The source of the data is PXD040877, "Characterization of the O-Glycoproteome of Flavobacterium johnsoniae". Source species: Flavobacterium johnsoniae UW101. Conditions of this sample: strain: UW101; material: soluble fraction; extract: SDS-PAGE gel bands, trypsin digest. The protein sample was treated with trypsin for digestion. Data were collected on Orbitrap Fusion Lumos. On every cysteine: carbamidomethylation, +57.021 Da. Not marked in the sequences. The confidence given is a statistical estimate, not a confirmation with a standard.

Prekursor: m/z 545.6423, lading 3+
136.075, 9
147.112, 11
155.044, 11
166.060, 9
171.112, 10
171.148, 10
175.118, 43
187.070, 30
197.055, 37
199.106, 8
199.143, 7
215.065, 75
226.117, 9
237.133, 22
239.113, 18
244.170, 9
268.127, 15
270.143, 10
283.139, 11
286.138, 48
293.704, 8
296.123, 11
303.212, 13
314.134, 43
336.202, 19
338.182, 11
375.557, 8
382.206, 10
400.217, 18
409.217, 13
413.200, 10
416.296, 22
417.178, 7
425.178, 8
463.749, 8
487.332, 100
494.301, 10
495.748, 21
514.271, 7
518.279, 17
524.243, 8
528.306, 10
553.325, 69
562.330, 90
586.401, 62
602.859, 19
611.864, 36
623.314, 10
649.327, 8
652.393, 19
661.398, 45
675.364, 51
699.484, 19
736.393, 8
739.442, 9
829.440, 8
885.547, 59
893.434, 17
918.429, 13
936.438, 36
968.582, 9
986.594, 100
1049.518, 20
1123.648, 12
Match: (ac)-DGVVVHTGELVALKR
Confidence: 0.80
Precursor neutral mass: 1633.905 Da
Matched peaks: 171.11: internal VA, 171.15: internal VV-CO, 175.12: y(1), 187.07: a(2), 197.06: b(2)-H2O, 199.14: internal VV, 215.07: b(2), 237.13: internal VH, 239.11: internal HT, 244.17: y(4) 2+, 286.14: a(3), 293.70: y(5) 2+, 296.12: b(3)-H2O, 303.21: y(2), 314.13: b(3), 336.20: internal VVH, 338.18: internal VHT, 413.20: b(4), 416.30: y(3), 425.18: internal HTGE, 487.33: y(4), 553.33: y(10)-H2O 2+, 562.33: y(10) 2+, 586.40: y(5), 602.86: y(11)-H2O 2+, 611.86: y(11) 2+, 649.33: b(6), 652.39: y(12)-H2O 2+, 661.40: y(12) 2+, 699.48: y(6), 739.44: y(14) 2+, 885.55: y(8), 918.43: b(9)-H2O, 936.44: b(9), 968.58: y(9)-H2O, 986.59: y(9), 1049.52: b(10), 1123.65: y(10)